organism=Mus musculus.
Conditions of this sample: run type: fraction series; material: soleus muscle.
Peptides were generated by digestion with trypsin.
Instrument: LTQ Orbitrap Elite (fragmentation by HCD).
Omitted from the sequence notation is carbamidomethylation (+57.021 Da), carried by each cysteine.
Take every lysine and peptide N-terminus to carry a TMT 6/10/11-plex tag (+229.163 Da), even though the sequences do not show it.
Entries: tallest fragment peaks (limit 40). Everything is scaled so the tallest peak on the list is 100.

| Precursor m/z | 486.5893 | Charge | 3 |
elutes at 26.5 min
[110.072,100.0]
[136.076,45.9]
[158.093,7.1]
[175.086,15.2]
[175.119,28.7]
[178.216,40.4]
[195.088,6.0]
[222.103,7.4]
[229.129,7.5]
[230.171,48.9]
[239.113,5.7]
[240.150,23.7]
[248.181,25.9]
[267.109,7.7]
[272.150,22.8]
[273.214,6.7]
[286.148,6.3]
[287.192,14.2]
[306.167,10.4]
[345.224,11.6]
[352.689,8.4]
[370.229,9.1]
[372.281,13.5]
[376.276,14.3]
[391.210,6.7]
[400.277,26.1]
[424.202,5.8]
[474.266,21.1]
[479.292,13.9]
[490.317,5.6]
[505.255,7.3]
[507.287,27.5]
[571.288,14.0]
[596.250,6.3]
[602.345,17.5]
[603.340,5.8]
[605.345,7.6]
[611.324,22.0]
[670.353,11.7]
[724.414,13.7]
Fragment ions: 110.072 is H immonium, 136.076 is Y immonium, 158.093 is y1-NH3, 175.119 is y1, 195.088 is internal GH, 229.129 is y2-NH3, 230.171 is whole tag, 239.113 is internal HE-CO, 267.109 is internal HE, 286.148 is b3^2+, 306.167 is y5^2+, 345.224 is y3, 370.229 is b2-CH4SO, 474.266 is y4, 507.287 is b3-CH4SO, 571.288 is b3, 611.324 is y5, 670.353 is b4-CH4SO, 724.414 is y6
Top candidate: M[Oxidation]GHYLHEVAR
Match confidence: confident, 98%
Modified residues: oxidation on M1 | Molecular formula: C61[13C]4H101N18[15N]O17S | Theoretical neutral mass: 1456.7448 Da | Precursor error: +0.9 ppm | Explained intensity: 58% | Bond coverage: 6 of 9 | Protein's organism: Mus musculus | Peptide ends: one end was not made by the enzyme